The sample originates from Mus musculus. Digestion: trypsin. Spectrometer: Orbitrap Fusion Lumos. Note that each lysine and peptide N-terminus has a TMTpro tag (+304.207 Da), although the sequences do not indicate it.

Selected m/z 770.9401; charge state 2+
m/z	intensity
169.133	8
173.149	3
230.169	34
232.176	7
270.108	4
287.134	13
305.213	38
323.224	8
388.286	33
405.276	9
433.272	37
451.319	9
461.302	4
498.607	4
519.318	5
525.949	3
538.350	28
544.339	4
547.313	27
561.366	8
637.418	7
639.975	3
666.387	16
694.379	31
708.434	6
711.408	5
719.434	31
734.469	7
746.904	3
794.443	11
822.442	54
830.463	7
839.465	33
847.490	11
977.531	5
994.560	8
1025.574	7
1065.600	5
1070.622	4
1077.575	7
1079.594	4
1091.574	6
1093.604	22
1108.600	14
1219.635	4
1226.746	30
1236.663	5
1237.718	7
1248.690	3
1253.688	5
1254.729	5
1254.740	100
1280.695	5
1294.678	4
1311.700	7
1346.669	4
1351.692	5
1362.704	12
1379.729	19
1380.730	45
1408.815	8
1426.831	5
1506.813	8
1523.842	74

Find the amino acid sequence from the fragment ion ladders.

Taking the precursor at m/z 770.9401 with its charge of 2+, we get a neutral mass of 1539.866 Da.

y series, C-terminal residue first, counted from water plus a proton (19.018):
y 287.134: +268.116 = perhaps H + M (order unknown)
y 719.434: +432.300 = K(+304.21)
y 847.490: +128.056 = Q
y 994.560: +147.070 = F
y 1108.600: +114.040 = N
MH+ exceeds the last y ion by 432.27, corresponding to Q with the terminal +304.21

b ions: N-terminus first, starting mass one proton (1.007):
b1 433.272: +432.265 = Q with the terminal +304.21
b2 547.313: +114.041 = N
b3 694.379: +147.066 = F
b4 822.442: +128.063 = Q
b5 1254.740: +432.298 = K(+304.21)
b7 1408.815: +154.075 = perhaps G + P (order unknown)
Going from the last b ion to the whole peptide (MH+ minus water): 114.05 = N

Together the steps give QNFQK[gap 154.075]N, with each open stretch written as its mass.

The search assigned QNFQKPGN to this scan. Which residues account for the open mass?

PG accounts for the 154.075 gap (calc. 154.074).
Total: 1539.865 Da calculated, 1539.866 Da from the precursor.

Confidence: very high, 99%
Fragment assignments: 270.108 (y3-NH3+), 287.134 (y3+), 305.213 (whole tag), 405.276 (a1+), 433.272 (b1+), 519.318 (a2+), 547.313 (b2+), 561.366 (int. QK), 666.387 (a3+), 694.379 (b3+), 708.434 (int. FQK), 719.434 (y4+), 794.443 (a4+), 822.442 (b4+), 830.463 (y5-NH3+), 847.490 (y5+), 977.531 (y6-NH3+), 994.560 (y6+), 1091.574 (y7-NH3+), 1108.600 (y7+), 1226.746 (a5+), 1237.718 (b5-NH3+), 1254.740 (b5+), 1408.815 (b7+)